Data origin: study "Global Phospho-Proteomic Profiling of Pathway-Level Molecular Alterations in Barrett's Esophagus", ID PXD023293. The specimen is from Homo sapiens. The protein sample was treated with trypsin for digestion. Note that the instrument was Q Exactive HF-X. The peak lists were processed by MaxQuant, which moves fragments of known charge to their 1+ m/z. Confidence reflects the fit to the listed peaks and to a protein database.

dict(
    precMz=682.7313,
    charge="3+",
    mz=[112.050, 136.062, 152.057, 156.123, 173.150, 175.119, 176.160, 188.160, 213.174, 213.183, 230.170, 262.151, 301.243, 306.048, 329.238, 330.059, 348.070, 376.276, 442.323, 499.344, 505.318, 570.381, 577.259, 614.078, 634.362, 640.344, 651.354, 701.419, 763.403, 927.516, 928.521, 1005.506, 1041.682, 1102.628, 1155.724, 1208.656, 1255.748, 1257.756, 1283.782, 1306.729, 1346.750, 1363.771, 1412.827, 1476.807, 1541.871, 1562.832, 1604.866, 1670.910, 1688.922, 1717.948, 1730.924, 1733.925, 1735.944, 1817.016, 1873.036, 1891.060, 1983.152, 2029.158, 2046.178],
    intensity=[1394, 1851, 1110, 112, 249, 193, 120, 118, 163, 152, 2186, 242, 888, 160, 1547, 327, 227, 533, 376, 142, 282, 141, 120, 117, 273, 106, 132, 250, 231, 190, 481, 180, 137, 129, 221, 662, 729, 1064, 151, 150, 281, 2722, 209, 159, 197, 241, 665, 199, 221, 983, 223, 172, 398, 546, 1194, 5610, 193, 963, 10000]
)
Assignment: [TMT6plex]-VIGANK[TMT6plex]NQEEEK[TMT6plex] (99%)
Modified residues: a TMT 6/10/11-plex tag on the N-terminus, a TMT 6/10/11-plex tag on K6 and a TMT 6/10/11-plex tag on K12; Calculated mass: 2045.1726 Da; Mass error: -0.2 ppm; Intensity explained: 46%; Backbone bonds with an ion: 10 of 11; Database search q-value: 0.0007
Matched peaks: 230.170 [intact tag], 301.243 [a1+], 329.238 [b1+], 376.276 [y1+], 442.323 [b2+], 499.344 [b3+], 505.318 [y2+], 570.381 [b4+], 634.362 [y3+], 763.403 [y4+], 1005.506 [y6+], 1041.682 [b6+], 1155.724 [b7+], 1283.782 [b8+], 1412.827 [b9+], 1476.807 [y8+], 1541.871 [b10+], 1604.866 [y10+], 1670.910 [b11+], 1717.948 [y11+], 2046.178 [parent+]